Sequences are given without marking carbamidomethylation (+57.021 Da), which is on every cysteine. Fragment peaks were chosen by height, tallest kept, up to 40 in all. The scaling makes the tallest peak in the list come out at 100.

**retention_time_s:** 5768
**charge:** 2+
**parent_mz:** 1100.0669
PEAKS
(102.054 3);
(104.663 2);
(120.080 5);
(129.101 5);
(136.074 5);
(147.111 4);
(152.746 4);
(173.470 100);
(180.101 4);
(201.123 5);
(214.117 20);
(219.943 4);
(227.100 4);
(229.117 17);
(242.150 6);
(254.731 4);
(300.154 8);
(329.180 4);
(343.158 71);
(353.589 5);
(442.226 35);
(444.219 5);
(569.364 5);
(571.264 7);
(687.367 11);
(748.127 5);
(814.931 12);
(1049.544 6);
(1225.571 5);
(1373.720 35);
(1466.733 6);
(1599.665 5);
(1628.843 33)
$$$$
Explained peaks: y1 147.11; y9 1049.54; y12 1373.72; y12++ 687.37; y15 1628.84; y15++ 814.93; b2 214.12; b3 343.16; b4 442.23; b5 571.26; y1-H2O 129.10; int(VE-CO) 201.12; int(EP) 227.10; int(VE) 229.12; int(LNT) 329.18; immonium E 102.05; immonium F 120.08
Best candidate: (+43.01)-AVEVEPSAPNLNTNDVFVLK
Probability: 40%
Measured neutral mass: 2198.119 Da

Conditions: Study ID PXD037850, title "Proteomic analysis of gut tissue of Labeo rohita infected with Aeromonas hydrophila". The sample is from Labeo rohita. Digestion: trypsin. Instrument used: Orbitrap Fusion. Fragmentation used: HCD.